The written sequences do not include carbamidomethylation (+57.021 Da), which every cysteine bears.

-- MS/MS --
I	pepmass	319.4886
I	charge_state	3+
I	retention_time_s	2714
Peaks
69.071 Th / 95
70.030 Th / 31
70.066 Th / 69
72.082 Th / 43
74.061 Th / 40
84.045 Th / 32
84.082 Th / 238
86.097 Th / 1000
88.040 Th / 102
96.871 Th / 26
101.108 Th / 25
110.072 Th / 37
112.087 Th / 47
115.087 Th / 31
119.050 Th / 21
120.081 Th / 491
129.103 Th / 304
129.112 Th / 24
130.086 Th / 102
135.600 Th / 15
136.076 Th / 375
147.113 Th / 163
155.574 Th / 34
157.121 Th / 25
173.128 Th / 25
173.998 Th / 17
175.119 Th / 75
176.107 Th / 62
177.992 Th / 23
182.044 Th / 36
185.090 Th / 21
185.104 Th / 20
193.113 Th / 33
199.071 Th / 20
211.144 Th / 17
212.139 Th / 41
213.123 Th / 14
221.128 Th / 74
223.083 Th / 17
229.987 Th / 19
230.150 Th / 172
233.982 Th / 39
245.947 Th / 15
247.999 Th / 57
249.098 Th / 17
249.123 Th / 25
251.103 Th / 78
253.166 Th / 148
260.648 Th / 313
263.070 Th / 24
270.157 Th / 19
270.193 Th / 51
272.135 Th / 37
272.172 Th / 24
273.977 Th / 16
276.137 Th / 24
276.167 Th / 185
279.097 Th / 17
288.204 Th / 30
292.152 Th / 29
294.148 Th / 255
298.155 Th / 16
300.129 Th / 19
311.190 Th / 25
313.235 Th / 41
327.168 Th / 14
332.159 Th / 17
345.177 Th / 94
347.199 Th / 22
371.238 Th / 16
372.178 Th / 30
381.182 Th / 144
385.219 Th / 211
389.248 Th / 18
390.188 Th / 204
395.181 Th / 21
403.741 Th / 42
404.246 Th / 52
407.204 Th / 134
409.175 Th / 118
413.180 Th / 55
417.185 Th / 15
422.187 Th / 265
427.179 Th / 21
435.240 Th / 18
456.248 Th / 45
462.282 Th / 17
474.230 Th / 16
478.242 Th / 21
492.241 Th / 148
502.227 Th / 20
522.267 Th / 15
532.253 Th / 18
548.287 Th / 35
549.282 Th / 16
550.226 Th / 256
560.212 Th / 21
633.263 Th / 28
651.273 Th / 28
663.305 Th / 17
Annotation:
mz,ion
147.113,y1 +K
74.061,y1^2
294.148,y2 +M[Oxidation]
409.175,y3 +D
422.187,y6^2 +RDY
270.193,b2 +IR
135.600,b2^2
385.219,b3 +D
193.113,b3^2
548.287,b4 +Y
663.305,b5 +D
332.159,b5^2
129.103,y1-18
130.086,y1-17
230.150,y2-64
276.137,y2-18
345.177,y3-64
390.188,y6-64^2
413.180,y6-18^2
253.166,b2-17
298.155,p-64^3
550.226,internal RDYD
84.082,imm. K-17
86.097,imm. L/I
88.040,imm. D
101.108,imm. K
112.087,imm. R-17
129.112,imm. R
136.076,imm. Y
Call: IRDYDM[Oxidation]K
How sure: confident, 99%
Next best: none close
PTMs: oxidation on M6
Chemical formula: C40H65N11O14S
Theoretical neutral mass: 955.4433 Da
Error: +0.7 ppm
Matched intensity: 57%
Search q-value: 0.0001
Organism: Saccharomyces cerevisiae
Precursor neutral mass: 955.444 Da
Stretches of unproven order: none

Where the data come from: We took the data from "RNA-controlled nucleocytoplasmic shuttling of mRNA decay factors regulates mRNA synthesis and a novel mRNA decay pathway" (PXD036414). Sample: Saccharomyces cerevisiae. Sample details: treatment: anti-FLAG pull-down (bait Xrn1-FLAG); extract: SDS-PAGE in-gel tryptic digest. The proteins underwent trypsin digestion. The fragmentation method was HCD, and the measurements were made on Q Exactive.